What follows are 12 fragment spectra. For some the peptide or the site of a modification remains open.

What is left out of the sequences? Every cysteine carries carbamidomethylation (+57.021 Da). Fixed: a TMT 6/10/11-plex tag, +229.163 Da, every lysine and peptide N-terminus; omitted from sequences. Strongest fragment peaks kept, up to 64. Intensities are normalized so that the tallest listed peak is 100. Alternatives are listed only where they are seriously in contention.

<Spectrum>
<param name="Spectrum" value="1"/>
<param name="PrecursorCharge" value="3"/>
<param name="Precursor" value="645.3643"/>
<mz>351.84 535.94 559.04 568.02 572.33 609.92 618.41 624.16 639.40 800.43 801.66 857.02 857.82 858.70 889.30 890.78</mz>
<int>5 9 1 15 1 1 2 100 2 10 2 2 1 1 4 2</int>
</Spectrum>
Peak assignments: no assignments
Assignment: not identified

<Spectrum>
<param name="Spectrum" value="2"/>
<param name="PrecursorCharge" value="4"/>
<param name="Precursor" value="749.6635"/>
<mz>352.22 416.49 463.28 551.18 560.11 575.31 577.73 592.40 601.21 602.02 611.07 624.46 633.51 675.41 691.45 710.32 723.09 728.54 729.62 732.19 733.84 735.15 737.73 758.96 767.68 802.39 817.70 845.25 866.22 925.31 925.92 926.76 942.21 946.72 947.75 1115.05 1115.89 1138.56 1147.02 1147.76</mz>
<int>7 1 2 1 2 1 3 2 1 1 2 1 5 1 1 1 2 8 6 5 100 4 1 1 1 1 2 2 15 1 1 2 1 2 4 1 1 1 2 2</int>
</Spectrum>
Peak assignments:
592.40 → y3 +ESK
611.07 → y7 2+
866.22 → y12 2+
577.73 → y12 3+
352.22 → b4 2+
633.51 → b9 2+
Assignment: TRTDQISSM[Oxidation]PGINEATKVESK
Match confidence: 99%
Close rivals: none found
Modified residues: oxidation on M9
Share of listed intensity explained: 17%
Order taken from the database: T1-D4, Q5-M9, P10-E14, A15-V18, E19-K21

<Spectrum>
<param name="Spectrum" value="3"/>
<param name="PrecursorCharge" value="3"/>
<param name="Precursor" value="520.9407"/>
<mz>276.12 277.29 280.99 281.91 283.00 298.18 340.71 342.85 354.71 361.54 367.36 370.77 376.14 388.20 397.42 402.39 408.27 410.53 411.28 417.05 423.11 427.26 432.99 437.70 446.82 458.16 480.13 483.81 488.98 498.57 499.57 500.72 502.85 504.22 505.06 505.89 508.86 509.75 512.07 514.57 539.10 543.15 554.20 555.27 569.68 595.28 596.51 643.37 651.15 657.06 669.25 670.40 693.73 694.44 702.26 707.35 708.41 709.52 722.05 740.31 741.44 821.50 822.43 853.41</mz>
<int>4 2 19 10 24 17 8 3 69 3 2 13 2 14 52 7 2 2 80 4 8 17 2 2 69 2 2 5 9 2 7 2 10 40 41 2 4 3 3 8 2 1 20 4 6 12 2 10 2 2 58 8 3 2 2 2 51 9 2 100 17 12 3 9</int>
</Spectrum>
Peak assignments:
276.12 → y2 +TR
423.11 → y3 +M[Oxidation]
554.20 → y4 +M
669.25 → y5 +D
740.31 → y6 +A
370.77 → y6 2+
853.41 → y7 +I
427.26 → y7 2+
483.81 → y8 2+ +L
367.36 → b1 +H
595.28 → b3 +LD
298.18 → b3 2+
708.41 → b4 +L
354.71 → b4 2+
821.50 → b5 +I
411.28 → b5 2+
446.82 → b6 2+ +A
504.22 → b7 2+ +D
643.37 → b9 2+ +MM[Oxidation]
555.27 → y4 iso1
670.40 → y5 iso1
709.52 → b4 iso1
741.44 → y6 iso1
822.43 → b5 iso1
Assignment: HLDLIADMM[Oxidation]TR
Match confidence: 95%
Close rivals: none found
Modified residues: oxidation on M9
Share of listed intensity explained: 70%
Order taken from the database: L2-D3, T10-R11

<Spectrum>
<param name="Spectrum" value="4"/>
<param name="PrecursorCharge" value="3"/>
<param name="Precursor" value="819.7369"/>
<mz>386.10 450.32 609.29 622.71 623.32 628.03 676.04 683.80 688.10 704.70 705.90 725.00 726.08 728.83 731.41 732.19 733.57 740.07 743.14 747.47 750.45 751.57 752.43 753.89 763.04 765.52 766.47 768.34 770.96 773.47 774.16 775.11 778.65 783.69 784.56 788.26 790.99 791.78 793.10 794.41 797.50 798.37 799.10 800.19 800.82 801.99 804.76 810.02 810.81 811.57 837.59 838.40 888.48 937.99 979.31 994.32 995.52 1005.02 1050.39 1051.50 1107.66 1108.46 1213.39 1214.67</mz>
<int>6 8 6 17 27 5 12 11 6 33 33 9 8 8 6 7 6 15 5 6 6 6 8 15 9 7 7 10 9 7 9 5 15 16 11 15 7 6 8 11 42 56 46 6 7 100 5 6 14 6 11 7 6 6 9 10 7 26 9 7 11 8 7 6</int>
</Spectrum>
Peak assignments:
450.32 → y4
979.31 → y9
1050.39 → y10 +A
1213.39 → y11 +Y
676.04 → y12 2+ +H
732.19 → y13 2+ +L
768.34 → b4
994.32 → b6 +PE
1107.66 → b7 +L
622.71 → b8 2+ +H
704.70 → b9 2+ +Y
740.07 → b10 2+ +A
797.50 → b11 2+ +D
995.52 → b6 iso1
1051.50 → y10 iso1
1108.46 → b7 iso1
Assignment: FVEYPELHYADVTVDAGM[Oxidation]R
Match confidence: 99%
Close rivals: none found
Modified residues: oxidation on M18
Share of listed intensity explained: 25%
Order taken from the database: F1-Y4, P5-E6, V12-D15, A16-R19

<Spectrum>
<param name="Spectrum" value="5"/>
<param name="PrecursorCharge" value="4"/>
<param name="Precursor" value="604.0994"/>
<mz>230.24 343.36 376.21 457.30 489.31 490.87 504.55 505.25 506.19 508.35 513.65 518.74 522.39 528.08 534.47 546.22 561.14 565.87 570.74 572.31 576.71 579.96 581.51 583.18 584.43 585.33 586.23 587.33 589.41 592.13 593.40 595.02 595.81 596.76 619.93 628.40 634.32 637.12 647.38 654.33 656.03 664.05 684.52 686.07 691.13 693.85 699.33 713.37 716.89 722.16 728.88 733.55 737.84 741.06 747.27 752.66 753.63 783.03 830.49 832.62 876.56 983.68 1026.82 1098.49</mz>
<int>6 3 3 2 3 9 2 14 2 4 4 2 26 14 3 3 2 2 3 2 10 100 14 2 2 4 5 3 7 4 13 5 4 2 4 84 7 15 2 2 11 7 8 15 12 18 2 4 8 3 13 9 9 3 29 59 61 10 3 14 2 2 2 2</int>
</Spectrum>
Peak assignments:
505.25 → y4
634.32 → y5 +E
733.55 → y6 +V
579.96 → y10 2+
686.07 → y12 2+ +PD
576.71 → y13 3+ +K
691.13 → y16 3+ +NQT
343.36 → b1 +L
457.30 → b2 +N
585.33 → b3 +Q
628.40 → b7 2+
664.05 → b8 2+ +A
713.37 → b9 2+ +V
528.08 → b10 3+ +R
693.85 → b15 3+
747.27 → b16 3+ +C
637.12 → b13 3+ or y11 2+
832.62 → y7 or b11-NH3 2+
506.19 → y4 iso1
Assignment: LNQTKPDAVRVVEGLCR
Match confidence: 99%
Close rivals: none found
Modified residues: only the fixed ones
Share of listed intensity explained: 52%
Order taken from the database: P6-D7, G14-L15

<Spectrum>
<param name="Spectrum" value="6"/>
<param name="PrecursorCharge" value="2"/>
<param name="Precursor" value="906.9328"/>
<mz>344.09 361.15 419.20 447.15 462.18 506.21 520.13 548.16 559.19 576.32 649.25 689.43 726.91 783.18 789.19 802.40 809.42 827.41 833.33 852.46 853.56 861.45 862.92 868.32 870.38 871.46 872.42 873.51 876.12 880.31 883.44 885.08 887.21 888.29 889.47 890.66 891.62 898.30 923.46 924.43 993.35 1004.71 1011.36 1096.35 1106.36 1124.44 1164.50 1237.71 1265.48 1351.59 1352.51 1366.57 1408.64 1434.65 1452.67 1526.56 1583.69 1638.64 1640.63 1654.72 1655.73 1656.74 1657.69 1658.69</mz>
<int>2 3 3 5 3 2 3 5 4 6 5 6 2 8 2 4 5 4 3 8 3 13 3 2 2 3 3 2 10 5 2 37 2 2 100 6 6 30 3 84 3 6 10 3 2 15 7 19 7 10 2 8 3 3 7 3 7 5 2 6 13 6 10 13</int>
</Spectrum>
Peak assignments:
361.15 → y2 +WR
462.18 → y3 +T
576.32 → y4 +N
689.43 → y5 +L
802.40 → y6 +L
889.47 → y7 +S
1164.50 → y9 +CD
1265.48 → y10 +T
1366.57 → y11 +T
1526.56 → y12 +C
447.15 → b2 +GC
548.16 → b3 +T
649.25 → b4 +T
809.42 → b5 +C
924.43 → b6 +D
1011.36 → b7 +S
1124.44 → b8 +L
1237.71 → b9 +L
1351.59 → b10 +N
1452.67 → b11 +T
1638.64 → b12 +W
344.09 → y2-NH3
559.19 → y4-NH3
871.46 → y7-H2O
872.42 → y7-NH3
993.35 → b7-H2O
1106.36 → b8-H2O
1434.65 → b11-H2O
419.20 → a2
898.30 → prec-H2O 2+
873.51 → y7-NH3 iso1
890.66 → y7 iso1
1352.51 → b10 iso1
Assignment: GCTTCDSLLNTWR
Match confidence: 99%
Close rivals: none found
Modified residues: only the fixed ones
Share of listed intensity explained: 67%
Order taken from the database: none

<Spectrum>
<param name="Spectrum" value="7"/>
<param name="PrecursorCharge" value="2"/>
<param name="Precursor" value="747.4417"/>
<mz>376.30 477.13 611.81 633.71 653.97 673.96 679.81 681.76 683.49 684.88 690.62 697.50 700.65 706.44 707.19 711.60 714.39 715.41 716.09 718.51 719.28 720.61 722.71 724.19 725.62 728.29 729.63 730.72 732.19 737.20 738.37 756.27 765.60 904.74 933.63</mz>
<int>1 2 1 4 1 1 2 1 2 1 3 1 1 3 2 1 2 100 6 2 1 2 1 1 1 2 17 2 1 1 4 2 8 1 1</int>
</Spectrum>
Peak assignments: no assignments
Assignment: unidentified

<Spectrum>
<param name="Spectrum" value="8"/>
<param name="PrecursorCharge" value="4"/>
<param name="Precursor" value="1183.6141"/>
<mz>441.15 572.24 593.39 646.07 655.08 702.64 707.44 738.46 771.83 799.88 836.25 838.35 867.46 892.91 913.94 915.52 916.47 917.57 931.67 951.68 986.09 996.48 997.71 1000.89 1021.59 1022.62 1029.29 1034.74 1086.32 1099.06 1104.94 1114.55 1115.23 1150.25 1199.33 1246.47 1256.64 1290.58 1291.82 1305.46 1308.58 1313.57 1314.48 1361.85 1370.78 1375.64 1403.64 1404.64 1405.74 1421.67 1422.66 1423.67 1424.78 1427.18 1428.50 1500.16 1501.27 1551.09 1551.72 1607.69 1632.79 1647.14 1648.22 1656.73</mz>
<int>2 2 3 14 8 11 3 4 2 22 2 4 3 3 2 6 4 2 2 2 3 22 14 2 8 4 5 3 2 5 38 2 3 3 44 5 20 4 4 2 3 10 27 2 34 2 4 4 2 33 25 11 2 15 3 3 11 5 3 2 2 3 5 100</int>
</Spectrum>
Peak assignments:
738.46 → y4
1021.59 → y7 +PGE
836.25 → y10 2+ +EYK
1029.29 → y13 2+ +SWI
1150.25 → y16 2+ +AGN
799.88 → y17 3+ +P
1256.64 → y18 2+ +D
1313.57 → y19 2+ +D
1427.18 → y21 2+ +IL
951.68 → y21 3+
1500.16 → y22 2+ +F
1551.09 → y23 2+ +T
1607.69 → y24 2+ +I
593.39 → b3 +SYI
707.44 → b4 +N
996.48 → b6 +CE
1308.58 → b9 +PNT
655.08 → b9 2+
1421.67 → b10 +I
1290.58 → b9-H2O
1403.64 → b10-H2O
1022.62 → y7 iso1
1422.66 → b10 iso1
Assignment: SYINCEPNTIPITFILDDPAGNSWIEYKPGEPQHK
Match confidence: 99%
Close rivals: none found
Modified residues: only the fixed ones
Share of listed intensity explained: 35%
Order taken from the database: S1-I3, C5-E6, P7-T9, A20-N22, S23-I25, E26-K28, P29-E31, P32-K35

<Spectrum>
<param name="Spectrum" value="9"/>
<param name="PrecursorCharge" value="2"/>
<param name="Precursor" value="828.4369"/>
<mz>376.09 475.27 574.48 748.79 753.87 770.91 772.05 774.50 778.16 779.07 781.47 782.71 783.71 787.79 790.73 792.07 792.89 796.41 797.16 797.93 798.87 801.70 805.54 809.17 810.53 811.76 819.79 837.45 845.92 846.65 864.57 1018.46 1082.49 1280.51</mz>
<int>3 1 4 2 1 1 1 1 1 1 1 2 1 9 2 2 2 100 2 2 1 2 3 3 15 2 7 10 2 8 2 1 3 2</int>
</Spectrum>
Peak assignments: no assignments
Assignment: unassigned

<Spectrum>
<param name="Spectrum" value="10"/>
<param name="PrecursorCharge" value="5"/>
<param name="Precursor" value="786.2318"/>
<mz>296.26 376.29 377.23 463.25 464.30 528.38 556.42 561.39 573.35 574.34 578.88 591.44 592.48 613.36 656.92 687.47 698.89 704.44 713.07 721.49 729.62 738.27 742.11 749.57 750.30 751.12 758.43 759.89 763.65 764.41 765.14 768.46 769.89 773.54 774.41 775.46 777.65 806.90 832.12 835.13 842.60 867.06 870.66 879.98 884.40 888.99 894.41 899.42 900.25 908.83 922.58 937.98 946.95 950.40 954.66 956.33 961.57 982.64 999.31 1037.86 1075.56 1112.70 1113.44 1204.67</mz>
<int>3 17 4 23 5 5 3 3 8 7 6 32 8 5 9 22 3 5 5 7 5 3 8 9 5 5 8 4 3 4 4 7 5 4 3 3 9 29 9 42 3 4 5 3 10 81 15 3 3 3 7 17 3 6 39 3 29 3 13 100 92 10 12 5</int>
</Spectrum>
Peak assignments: no assignments
Assignment: not identified

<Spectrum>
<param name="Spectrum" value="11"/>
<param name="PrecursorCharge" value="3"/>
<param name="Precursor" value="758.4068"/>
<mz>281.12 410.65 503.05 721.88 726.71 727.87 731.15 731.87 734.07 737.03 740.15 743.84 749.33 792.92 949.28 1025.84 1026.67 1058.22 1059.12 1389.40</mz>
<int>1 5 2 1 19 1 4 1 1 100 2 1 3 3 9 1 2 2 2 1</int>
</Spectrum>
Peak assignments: no assignments
Assignment: unknown

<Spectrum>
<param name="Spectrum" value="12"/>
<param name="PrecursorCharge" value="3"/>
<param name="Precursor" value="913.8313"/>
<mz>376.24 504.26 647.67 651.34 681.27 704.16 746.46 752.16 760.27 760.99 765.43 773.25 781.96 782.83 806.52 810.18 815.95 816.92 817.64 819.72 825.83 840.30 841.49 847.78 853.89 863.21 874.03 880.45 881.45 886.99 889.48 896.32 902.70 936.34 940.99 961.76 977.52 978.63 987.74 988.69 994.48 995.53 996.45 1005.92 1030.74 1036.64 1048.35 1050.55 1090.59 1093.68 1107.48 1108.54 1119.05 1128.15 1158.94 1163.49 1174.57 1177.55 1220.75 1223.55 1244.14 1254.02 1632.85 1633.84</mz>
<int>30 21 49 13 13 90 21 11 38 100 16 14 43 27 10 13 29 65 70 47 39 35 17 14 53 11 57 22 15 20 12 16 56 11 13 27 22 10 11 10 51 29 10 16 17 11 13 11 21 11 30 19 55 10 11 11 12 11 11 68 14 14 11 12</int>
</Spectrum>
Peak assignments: no assignments
Assignment: none found

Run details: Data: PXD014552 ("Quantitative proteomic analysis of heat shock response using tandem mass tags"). The sample originates from Saccharomyces cerevisiae. Fragment m/z values are accurate only to about 0.5.